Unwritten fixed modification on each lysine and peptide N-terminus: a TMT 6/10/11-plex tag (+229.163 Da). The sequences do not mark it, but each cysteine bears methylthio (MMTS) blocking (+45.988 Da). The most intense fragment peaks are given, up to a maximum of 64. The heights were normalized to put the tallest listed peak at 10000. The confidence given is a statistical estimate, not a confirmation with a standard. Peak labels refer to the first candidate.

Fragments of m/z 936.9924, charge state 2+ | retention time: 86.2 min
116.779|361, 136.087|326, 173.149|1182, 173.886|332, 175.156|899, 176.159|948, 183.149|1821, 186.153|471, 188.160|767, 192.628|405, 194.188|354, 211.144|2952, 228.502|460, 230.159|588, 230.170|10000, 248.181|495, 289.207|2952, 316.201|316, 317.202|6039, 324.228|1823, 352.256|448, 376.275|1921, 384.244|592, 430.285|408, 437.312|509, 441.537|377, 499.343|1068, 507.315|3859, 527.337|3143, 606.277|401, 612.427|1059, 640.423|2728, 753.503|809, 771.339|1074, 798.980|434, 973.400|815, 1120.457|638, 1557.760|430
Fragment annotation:
376.28,y1
507.32,y2
771.34,y4
973.40,y6
1120.46,y7
317.20,b1
527.34,b3
640.42,b4
753.50,b5
289.21,a1
499.34,a3
612.43,a4
183.15,internal-PL-CO
211.14,internal-PL
324.23,internal-PLI
437.31,internal-PLII
230.17,cleaved tag
Rank 1: SPLIIFSDCDMK, 0.99
Theoretical neutral mass: 1871.9601 Da; Precursor error: +5.4 ppm; Explained intensity: 80%; Backbone bonds with an ion: 8 of 11; Measured neutral mass: 1871.970 Da; Residues whose order the peaks leave open: P2-L3, S7-D8, C9-D10

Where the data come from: Source organism: Oryctolagus cuniculus. The sample: strain: New Zealand White; material: left ventricular myocardium; tmt channels: daunorubicin-treated and saline control, 3 animals each. The protease used was trypsin. Spectra were acquired by HCD fragmentation; the instrument was Q Exactive.